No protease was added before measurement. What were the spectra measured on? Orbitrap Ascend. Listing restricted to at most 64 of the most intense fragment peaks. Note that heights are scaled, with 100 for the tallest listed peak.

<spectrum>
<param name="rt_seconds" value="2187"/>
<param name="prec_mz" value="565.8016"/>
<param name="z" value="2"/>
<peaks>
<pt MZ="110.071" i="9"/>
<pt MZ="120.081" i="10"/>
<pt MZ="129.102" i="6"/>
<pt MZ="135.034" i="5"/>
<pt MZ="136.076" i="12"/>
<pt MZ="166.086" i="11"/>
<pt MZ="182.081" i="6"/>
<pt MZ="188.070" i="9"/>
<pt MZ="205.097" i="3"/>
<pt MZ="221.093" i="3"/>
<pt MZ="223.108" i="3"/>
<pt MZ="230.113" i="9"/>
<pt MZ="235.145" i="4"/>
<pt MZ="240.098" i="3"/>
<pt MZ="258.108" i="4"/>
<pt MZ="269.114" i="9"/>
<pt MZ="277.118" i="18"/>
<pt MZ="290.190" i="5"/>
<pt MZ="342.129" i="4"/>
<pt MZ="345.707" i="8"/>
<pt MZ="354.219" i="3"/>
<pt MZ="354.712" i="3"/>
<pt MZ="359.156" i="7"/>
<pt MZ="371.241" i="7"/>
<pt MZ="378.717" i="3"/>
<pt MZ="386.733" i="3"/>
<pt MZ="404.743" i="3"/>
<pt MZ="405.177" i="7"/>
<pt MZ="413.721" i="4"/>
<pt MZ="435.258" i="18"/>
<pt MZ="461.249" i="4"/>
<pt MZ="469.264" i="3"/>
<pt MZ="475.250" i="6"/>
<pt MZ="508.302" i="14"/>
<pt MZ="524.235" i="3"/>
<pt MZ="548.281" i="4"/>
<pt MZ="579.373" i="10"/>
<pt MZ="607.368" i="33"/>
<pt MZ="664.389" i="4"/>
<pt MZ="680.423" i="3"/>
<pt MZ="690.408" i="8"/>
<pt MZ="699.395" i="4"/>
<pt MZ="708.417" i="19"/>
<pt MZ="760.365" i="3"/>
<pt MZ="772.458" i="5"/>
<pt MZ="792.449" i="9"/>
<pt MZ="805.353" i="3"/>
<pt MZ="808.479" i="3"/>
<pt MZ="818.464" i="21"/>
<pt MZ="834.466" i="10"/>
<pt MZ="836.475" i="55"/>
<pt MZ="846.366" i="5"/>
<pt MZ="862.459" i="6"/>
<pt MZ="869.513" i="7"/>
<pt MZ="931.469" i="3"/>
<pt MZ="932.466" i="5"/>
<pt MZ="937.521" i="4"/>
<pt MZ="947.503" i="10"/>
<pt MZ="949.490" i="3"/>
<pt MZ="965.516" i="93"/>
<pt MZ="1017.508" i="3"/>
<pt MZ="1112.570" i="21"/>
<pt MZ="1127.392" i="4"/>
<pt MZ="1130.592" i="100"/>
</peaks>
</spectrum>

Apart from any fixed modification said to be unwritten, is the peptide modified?
None to report.

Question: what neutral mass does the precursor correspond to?
By the relation M = (m/z − 1.00728) × 2, M is 1129.589 Da.

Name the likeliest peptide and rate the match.
LTRHVTQEF (99%)

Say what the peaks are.
110.071: imm. H, 120.081: imm. F, 166.086: y1, 230.113: internal TQ, 240.098: internal QE-H2O, 258.108: internal QE, 277.118: y2-H2O, 345.707: b6-H2O(2+), 354.712: b6(2+), 359.156: internal TQE, 371.241: b3, 405.177: y3-H2O, 508.302: b4, 524.235: y4, 579.373: a5, 607.368: b5, 680.423: a6, 690.408: b6-H2O, 708.417: b6, 760.365: y6, 808.479: a7, 818.464: b7-H2O, 836.475: b7, 937.521: a8, 947.503: b8-H2O, 965.516: b8, 1017.508: y8, 1130.592: prec